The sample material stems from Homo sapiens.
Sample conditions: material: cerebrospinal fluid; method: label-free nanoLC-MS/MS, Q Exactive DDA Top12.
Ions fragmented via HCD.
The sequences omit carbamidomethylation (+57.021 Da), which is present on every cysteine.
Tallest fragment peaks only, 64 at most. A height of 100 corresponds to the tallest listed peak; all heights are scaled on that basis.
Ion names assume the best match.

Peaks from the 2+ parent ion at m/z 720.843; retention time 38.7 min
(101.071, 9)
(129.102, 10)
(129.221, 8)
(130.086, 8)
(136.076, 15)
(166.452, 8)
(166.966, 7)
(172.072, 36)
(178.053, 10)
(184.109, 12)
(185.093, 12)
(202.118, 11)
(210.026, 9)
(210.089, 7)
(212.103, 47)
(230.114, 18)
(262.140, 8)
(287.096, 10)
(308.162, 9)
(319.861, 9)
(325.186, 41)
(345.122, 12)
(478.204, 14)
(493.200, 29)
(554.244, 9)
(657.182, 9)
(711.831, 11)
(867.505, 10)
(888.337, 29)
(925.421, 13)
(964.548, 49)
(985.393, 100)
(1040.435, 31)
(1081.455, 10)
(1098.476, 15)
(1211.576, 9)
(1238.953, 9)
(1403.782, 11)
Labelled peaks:
| m/z | ion |
|---|---|
| 101.07 | a1 |
| 129.10 | y1-H2O |
| 130.09 | y1-NH3 |
| 136.08 | imm Y |
| 185.09 | internal PS |
| 202.12 | a2 |
| 212.10 | b2-H2O |
| 230.11 | b2 |
| 262.14 | y2 |
| 325.19 | b3-H2O |
| 345.12 | internal PSC |
| 493.20 | y8++ |
| 554.24 | y4 |
| 711.83 | p-H2O++ |
| 888.34 | y7 |
| 985.39 | y8 |
| 1081.46 | y9-NH3 |
| 1098.48 | y9 |
Candidate: QTILPSCSYEDK
Probability: 0.90
Modifications: only the fixed ones
Matched intensity: 59%
Precursor neutral mass: 1439.671 Da
Residues the ladder does not order: Q1-T2, S6-S8, Y9-E10, D11-K12